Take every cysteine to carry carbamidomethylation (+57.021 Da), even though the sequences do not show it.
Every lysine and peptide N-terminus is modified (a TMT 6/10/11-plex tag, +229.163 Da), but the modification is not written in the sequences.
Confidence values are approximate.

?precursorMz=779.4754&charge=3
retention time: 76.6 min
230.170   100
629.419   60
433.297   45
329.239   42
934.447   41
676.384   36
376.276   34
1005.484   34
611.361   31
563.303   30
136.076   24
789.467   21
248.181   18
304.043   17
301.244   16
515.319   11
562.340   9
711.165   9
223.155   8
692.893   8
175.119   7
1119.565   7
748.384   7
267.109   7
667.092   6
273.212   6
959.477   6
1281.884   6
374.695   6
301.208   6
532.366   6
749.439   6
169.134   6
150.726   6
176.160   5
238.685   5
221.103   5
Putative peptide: VWPHKDYPLIPVGK (99%)
Modifications: only the fixed ones
Formula: C105[13C]12H181N22[15N]3O24
Monoisotopic mass: 2335.4025 Da
Precursor mass error: +0.8 ppm
Explained intensity: 54%
Source protein: Catalase (Cat, P24270)
Organism: Mus musculus
Order not shown by the fragments: P3-D6, P8-I10
Peak annotations:
* 136.076 = imm Y
* 230.170 = whole tag
* 301.244 = a1
* 329.239 = b1
* 376.276 = y1
* 433.297 = y2
* 515.319 = b2
* 532.366 = y3
* 611.361 = b6^2
* 629.419 = y4
* 692.893 = b7^2

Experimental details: Organism: Mus musculus. Sample conditions: material: liver. Protease for the digest: trypsin. The experiment used Q Exactive HF as its mass spectrometer.